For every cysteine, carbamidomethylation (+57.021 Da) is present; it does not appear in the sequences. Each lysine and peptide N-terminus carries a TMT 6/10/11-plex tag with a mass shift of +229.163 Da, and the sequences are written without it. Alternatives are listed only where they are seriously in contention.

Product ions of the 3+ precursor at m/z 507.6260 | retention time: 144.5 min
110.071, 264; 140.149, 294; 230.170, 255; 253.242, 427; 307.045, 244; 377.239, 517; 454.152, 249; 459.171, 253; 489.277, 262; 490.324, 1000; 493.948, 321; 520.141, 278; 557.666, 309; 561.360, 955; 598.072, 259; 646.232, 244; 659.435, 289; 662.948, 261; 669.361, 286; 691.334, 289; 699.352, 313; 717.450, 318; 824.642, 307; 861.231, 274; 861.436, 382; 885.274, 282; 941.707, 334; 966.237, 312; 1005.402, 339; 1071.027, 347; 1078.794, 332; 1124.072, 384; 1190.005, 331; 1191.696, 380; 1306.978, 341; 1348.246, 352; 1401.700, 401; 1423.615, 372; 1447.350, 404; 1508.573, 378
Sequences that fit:
1. FLAVGLSDNTVR, 0.99
Modified residues: only the fixed ones
Calculated mass: 1519.8561 Da
Precursor error: +0.0 ppm
Share of listed intensity explained: 28%
Backbone bonds with an ion: 7 of 11
Observed mass: 1519.856 Da
Stretches of unproven order: S7-D8, N9-R12
Peak annotations:
490.324 → b2
561.360 → b3
377.239 → b1
861.436 → y8
717.450 → b5
691.334 → y6
489.277 → y4
230.170 → cleaved tag

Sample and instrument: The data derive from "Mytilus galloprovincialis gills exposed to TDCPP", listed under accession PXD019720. Sample species: Mytilus galloprovincialis. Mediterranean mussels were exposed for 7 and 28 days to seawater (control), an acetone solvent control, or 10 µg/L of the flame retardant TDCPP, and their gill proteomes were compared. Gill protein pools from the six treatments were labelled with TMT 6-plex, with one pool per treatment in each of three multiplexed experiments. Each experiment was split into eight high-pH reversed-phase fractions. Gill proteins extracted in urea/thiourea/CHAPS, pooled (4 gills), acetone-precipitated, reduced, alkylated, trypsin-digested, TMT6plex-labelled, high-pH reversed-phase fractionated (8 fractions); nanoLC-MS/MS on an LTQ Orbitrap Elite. Peptides were generated by digestion with trypsin. Instrument | LTQ Orbitrap Elite.